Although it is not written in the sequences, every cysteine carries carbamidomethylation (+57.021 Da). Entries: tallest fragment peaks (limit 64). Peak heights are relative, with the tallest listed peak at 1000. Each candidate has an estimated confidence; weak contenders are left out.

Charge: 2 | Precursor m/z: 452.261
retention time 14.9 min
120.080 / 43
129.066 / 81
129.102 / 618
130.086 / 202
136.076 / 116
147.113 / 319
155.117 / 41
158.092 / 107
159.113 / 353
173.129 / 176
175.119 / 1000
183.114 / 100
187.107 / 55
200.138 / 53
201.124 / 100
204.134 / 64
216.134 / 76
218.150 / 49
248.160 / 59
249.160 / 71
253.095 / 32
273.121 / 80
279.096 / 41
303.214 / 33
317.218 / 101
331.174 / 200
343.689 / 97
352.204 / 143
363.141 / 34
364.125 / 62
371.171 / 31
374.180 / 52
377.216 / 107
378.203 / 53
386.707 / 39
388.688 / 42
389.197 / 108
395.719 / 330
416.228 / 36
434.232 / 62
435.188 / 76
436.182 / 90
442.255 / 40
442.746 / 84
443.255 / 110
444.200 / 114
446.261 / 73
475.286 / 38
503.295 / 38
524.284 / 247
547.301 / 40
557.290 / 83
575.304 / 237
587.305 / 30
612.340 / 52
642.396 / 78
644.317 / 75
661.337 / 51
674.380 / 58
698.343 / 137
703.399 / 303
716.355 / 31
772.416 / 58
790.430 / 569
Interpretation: LSKEEGLK
Estimated probability: 0.99
Modified residues: none | Molecular formula: C39H70N10O14 | Monoisotopic mass: 902.5073 Da | Intensity explained: 45% | From protein: Serpin peptidase inhibitor, clade A (alpha-1 antiproteinase, antitrypsin), member 10b (serpina10b, A0A8C4EM21) | Position in protein: 355-362 | Stretches of unproven order: G6-L7
Peak assignments: y1-H2O at 129.10, y1-NH3 at 130.09, y1 at 147.11, a2 at 173.13, b2-H2O at 183.11, b2 at 201.12, y3 at 317.22, y6-NH3(2+) at 343.69, y6(2+) at 352.20, y7(2+) at 395.72, prec-H2O(2+) at 443.26, y4 at 446.26, y5-H2O at 557.29, y5 at 575.30, b5 at 587.31, y6 at 703.40, y7-H2O at 772.42, y7 at 790.43

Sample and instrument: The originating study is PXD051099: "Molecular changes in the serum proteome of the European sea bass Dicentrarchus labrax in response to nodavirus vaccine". Source species: Dicentrarchus labrax. The study characterises the serum proteome of European sea bass by shotgun proteomics and compares serum from fish vaccinated against red-spotted grouper nervous necrosis nodavirus (RGNNV) with serum from unvaccinated fish. The protease here was trypsin. Instrument: Orbitrap Exploris 480.